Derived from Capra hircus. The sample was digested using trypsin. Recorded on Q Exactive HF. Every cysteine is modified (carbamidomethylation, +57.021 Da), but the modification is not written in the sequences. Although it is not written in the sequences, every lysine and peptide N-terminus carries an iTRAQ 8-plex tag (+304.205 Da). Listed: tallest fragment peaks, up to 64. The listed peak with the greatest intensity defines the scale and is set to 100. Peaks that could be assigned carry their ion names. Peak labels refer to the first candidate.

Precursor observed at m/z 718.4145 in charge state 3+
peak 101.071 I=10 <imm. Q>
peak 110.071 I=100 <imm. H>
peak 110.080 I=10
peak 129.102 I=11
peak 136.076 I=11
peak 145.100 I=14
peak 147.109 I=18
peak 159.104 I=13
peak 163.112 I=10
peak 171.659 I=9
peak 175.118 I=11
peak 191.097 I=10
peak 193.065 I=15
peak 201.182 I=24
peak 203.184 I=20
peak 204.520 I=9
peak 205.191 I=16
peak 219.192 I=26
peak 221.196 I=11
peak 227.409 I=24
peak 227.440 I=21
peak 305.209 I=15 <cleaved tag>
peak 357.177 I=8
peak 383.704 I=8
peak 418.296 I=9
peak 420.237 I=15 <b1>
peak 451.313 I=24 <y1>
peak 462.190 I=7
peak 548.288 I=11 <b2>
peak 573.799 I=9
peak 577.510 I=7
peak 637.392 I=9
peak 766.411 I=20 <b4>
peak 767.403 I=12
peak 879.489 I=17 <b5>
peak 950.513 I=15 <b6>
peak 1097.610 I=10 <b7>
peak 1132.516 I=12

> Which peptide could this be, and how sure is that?
1) DQFALAFHLINQK (very strong)

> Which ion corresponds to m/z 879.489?
At m/z 879.489: b5, corresponding to the first 5 residues (DQFAL), charge 1+.

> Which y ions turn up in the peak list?
y1.

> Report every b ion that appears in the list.
b1, b2, b4, b5, b6 and b7.

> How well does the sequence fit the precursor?
Calculated m/z: 718.4158; error: -1.7 ppm.